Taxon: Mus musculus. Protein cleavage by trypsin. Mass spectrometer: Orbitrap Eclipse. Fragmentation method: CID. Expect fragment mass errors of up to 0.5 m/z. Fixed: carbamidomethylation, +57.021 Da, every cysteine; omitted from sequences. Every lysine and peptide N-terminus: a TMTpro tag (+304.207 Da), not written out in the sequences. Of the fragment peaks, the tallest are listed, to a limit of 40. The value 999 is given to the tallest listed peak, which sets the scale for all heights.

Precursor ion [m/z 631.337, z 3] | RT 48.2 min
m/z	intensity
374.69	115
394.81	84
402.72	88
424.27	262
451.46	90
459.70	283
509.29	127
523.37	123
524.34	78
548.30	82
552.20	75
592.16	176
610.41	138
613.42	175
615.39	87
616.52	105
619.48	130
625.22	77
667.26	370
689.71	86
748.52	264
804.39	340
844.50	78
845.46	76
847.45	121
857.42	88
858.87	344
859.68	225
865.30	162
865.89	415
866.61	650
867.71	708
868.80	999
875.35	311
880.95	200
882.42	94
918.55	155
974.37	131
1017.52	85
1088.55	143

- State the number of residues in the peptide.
  Length: 16 residues.

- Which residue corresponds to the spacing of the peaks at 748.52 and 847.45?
  gap=98.93; residue=valine (V); residue mass=99.07

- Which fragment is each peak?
  667.26	y6
804.39	y7
875.35	y8
748.52	b5
613.42	b10 2+
918.55	b7
1088.55	b9
610.41	y5
974.37	y9
509.29	y4 or b8 2+
523.37	y10 2+
847.45	b6
402.72	y7 2+
1017.52	b8

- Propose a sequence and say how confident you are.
  SVEAGVAVAHGTYGNR (prob. 0.99)